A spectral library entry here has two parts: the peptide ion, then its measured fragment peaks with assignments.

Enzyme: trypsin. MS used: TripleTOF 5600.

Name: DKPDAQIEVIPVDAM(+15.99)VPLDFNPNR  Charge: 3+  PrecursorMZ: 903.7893
136.073 (17)
229.130 (17)
312.158 (47)
326.175 (19)
334.106 (31) "int(DAM(+15.99))"
354.167 (24)
369.180 (26)
383.188 (42)
386.214 (90) "y3+"
412.179 (26) "int(PDAQ)"
466.223 (41)
483.220 (19)
486.745 (81) "y8++"
500.259 (50) "y4+"
525.271 (30)
527.242 (17) "b5+"
530.225 (106) "int(PVDAM(+15.99))"
547.271 (24)
601.297 (29) "y10-NH3++"
625.305 (22)
629.299 (64) "int(PVDAM(+15.99)V)"
647.326 (109) "y5+"
655.299 (21) "b6+"
676.324 (17)
746.384 (36) "b14++"
753.370 (51)
762.344 (82) "y6+"
768.385 (48) "b7+"
800.891 (173) "y14++"
812.908 (26)
817.397 (20)
855.442 (24)
857.425 (38) "y15++"
866.464 (33)
875.444 (48) "y7+"
897.441 (78) "b8+"
898.117 (24) "prec-NH3+++"
899.598 (19)
954.458 (34)
972.489 (999) "y8+"
974.494 (17) "b18++"
996.509 (182) "b9+"
997.499 (33)
1071.558 (111) "y9+"
1081.581 (24) "a10+"
1091.576 (21) "b10-H2O+"
1092.544 (22) "b10-NH3+"
1109.581 (496) "b10+"
1163.092 (19)
1218.573 (36) "y10+"
1289.622 (24) "y11+"
1305.654 (19)
1305.727 (19) "b12+"
1404.633 (36) "y12+"
1420.731 (21) "b13+"
1491.755 (17) "b14+"
1600.785 (91) "y14+"
1638.791 (26)
1638.804 (66) "b15+"
1737.871 (123) "b16+"
1737.884 (67)
1806.846 (41)
2645.365 (17)
2709.359 (369) "prec+"
P(correct): 99%

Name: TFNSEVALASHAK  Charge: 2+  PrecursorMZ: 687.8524
101.072 (129)
110.072 (564) "H immonium"
120.081 (158) "F immonium"
129.102 (277) "y1-H2O+"
130.067 (139)
136.073 (190)
147.114 (139) "y1+"
155.087 (148)
209.103 (158) "int(HA)"
221.130 (999) "a2+"
230.118 (148)
231.111 (178) "b2-H2O+"
249.122 (427) "b2+"
286.137 (150)
296.094 (139)
323.143 (139)
331.127 (207) "int(NSE)"
332.143 (148)
355.214 (218) "y3+"
359.198 (218)
399.176 (148)
412.204 (148)
442.242 (364) "y4+"
460.728 (148)
487.277 (198)
488.253 (139)
497.234 (228)
513.276 (328) "y5+"
532.254 (139)
551.311 (175)
563.797 (307) "y11++"
568.263 (168)
579.244 (168) "b5+"
589.277 (247)
596.629 (218)
597.278 (148)
626.292 (160)
626.360 (467) "y6+"
639.309 (247)
650.275 (218)
657.319 (148)
662.990 (228)
663.328 (168)
665.307 (156)
697.398 (890) "y7+"
731.380 (159)
776.359 (148)
777.375 (178)
796.470 (583) "y8+"
825.396 (217)
850.358 (139)
852.381 (119)
894.436 (249)
907.485 (178) "y9-H2O+"
925.499 (239) "y9+"
958.464 (198)
978.434 (119)
980.500 (150)
981.460 (119)
991.464 (258)
1012.548 (613) "y10+"
1013.569 (119)
1109.561 (158) "y11-NH3+"
1126.584 (595) "y11+"
P(correct): 99%

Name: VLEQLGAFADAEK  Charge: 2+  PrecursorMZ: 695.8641
120.082 (49) "F immonium"
129.067 (27) "int(GA)"
129.102 (19) "y1-H2O+"
147.076 (18)
147.113 (19) "y1+"
185.166 (132) "a2+"
213.160 (184) "b2+"
215.139 (17) "int(LE-CO)"
219.113 (21) "int(AF)"
240.098 (84) "int(EQ-H2O)"
242.154 (34)
243.135 (50) "int(LE)"
258.110 (102) "int(EQ)"
258.147 (38) "y2-H2O+"
276.151 (50) "y2+"
308.163 (16)
325.186 (34)
334.139 (47) "int(FAD)"
341.217 (19)
342.204 (98) "b3+"
347.193 (105) "y3+"
353.183 (119) "int(LEQ-H2O)"
359.227 (28)
371.193 (93) "int(LEQ)"
387.156 (18)
399.191 (25)
405.181 (26)
410.206 (61)
444.198 (30)
452.249 (20) "b4-H2O+"
462.218 (136) "y4+"
470.260 (110) "b4+"
472.251 (19)
481.244 (52)
484.279 (44) "int(LEQL)"
500.252 (19)
515.229 (25)
516.264 (23) "y10-H2O++"
533.258 (189) "y5+"
534.218 (24)
538.321 (30)
555.352 (53) "a5+"
566.321 (25) "b5-NH3+"
583.344 (148) "b5+"
589.790 (49) "y11++"
640.369 (27) "b6+"
646.323 (17) "y12++"
662.282 (40)
680.323 (255) "y6+"
686.862 (26) "prec-H2O++"
711.410 (47) "b7+"
751.365 (168) "y7+"
808.384 (999) "y8+"
921.467 (462) "y9+"
1031.509 (29) "y10-H2O+"
1032.501 (123) "y10-NH3+"
1044.523 (18) "b10+"
1049.523 (179) "y10+"
1143.534 (23)
1160.558 (51) "y11-H2O+"
1161.531 (21) "y11-NH3+"
1178.572 (359) "y11+"
1244.626 (23) "b12+"
1291.645 (30) "y12+"
P(correct): 99%